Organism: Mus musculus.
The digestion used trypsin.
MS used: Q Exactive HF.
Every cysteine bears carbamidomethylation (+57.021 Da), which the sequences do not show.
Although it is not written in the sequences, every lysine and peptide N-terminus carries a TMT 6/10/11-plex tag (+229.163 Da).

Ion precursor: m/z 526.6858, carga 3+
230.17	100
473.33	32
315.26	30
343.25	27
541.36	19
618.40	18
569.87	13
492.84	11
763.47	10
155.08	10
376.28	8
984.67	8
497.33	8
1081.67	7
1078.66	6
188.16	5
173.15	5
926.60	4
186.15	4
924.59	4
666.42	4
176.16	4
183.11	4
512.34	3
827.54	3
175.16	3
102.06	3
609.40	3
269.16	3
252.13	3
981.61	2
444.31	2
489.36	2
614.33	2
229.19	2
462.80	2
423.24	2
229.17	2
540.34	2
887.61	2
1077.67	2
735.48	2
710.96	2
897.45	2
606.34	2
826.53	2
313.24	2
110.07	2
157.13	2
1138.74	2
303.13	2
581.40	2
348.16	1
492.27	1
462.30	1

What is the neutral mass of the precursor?
Neutral mass: 1577.036 Da; formula: (m/z − 1.00728) × 3.

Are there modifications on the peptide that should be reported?
The answer is no.

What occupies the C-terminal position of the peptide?
That is lysine (K).

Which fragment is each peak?
155.08: internal PG, 230.17: whole tag, 252.13: internal PGP, 315.26: a1, 343.25: b1, 376.28: y1, 444.31: y4²⁺, 473.33: y2, 492.84: y5²⁺, 497.33: b3, 512.34: internal PGK, 541.36: y6²⁺, 569.87: y7²⁺, 618.40: y8²⁺, 763.47: internal PGPPGK, 887.61: y4, 984.67: y5, 1138.74: y7

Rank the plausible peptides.
  LPGPPGKPK [very high]